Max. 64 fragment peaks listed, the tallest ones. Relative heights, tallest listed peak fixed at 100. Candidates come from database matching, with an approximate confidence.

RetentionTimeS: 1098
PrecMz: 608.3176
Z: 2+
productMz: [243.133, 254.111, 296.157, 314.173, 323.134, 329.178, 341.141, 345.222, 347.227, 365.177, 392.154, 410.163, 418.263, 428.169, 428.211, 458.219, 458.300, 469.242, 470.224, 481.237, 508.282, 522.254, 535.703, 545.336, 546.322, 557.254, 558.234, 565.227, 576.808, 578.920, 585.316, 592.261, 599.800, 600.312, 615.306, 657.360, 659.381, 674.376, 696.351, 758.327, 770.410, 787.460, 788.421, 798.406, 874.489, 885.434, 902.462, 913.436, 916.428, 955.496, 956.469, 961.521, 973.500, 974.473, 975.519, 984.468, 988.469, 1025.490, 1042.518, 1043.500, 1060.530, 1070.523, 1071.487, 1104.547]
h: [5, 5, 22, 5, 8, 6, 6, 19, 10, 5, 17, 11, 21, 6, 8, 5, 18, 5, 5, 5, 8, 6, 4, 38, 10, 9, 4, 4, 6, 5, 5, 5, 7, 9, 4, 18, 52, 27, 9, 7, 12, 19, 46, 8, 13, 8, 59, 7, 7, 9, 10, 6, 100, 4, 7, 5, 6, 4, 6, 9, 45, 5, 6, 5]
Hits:
#1 (ac)-ISANENSLAVR (0.90)
Elemental formula: C50H86N16O19
Calculated mass: 1214.6255 Da
Error: -4.0 ppm
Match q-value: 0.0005
Protein's organism: Homo sapiens
Precursor neutral mass: 1214.621 Da
Peak labels: y3+ at 345.222, y5+ at 545.336, y6+ at 659.381, y7+ at 788.421, y8+ at 902.462, y9+ at 973.500, y10+ at 1060.530, b2+ at 243.133, b4+ at 428.211, b5+ at 557.254, b7+ at 758.327, y7-H2O+ at 770.410, y8-NH3+ at 885.434, y9-H2O+ at 955.496, y9-NH3+ at 956.469, y10-H2O+ at 1042.518, y10-NH3+ at 1043.500, y10-NH3++ at 522.254, b3-H2O+ at 296.157, p-NH3++ at 599.800

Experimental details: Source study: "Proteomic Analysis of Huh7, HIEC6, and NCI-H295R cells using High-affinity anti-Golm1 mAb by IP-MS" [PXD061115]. The biological material was derived from Homo sapiens. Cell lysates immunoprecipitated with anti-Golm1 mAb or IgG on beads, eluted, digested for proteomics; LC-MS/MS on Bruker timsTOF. Sample conditions: strain: HIEC-6; treatment: anti-Golm1 (GP73) antibody pull-down; extract: immunoprecipitation. Enzyme: trypsin. Instrument of acquisition: Bruker Daltonics timsTOF series.